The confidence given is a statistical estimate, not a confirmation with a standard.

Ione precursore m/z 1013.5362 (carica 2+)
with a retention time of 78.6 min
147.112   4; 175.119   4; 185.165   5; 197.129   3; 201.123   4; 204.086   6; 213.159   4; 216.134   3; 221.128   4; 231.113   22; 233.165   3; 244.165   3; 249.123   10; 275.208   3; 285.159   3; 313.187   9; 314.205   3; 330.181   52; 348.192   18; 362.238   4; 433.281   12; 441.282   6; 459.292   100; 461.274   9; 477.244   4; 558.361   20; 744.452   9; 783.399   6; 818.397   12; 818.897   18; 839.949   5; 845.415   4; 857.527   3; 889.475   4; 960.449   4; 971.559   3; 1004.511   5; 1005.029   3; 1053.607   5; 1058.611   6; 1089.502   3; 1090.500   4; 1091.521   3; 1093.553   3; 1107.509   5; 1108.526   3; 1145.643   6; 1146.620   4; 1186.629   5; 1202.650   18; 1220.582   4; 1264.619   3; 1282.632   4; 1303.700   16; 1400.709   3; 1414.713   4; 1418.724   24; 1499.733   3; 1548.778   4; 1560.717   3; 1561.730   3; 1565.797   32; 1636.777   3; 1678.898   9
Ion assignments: 147.112 y1 +K; 275.208 y2 +K; 362.238 y3 +S; 459.292 y4 +P; 558.361 y5 +V; 744.452 y6 +W; 857.527 y7 +L; 971.559 y8 +N; 1058.611 y9 +S; 1145.643 y10 +S; 1202.650 y11 +G; 1303.700 y12 +T; 1418.724 y13 +D; 1565.797 y14 +F; 783.399 y14 2+; 1678.898 y15 +I; 839.949 y15 2+; 889.475 y16 2+ +V; 249.123 b2 +FT; 348.192 b3 +V; 461.274 b4 +I; 1282.632 b12; 441.282 y4-H2O; 1400.709 y13-H2O; 1548.778 y14-NH3; 231.113 b2-H2O; 330.181 b3-H2O; 1264.619 b12-H2O; 221.128 a2; 433.281 a4; 1005.029 precursor-NH3 2+; 185.165 internal VI-CO; 197.129 internal VP; 201.123 internal TV; 213.159 internal VI; 216.134 internal SK; 313.187 internal PSK; 314.205 internal TVI
Candidate: FTVIFDTGSSNLWVPSKK
Probability: 99%
PTMs: none
Molecular formula: C95H144N22O27
Error: +0.4 ppm
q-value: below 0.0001
Protein match: Peptidase A1 domain-containing protein (100114169, A0A7M7G1X4)

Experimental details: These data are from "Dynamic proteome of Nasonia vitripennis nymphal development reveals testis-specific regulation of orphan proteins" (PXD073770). The biological material was derived from Nasonia vitripennis. Digestion of the proteins employed trypsin. Data were collected on Q Exactive HF.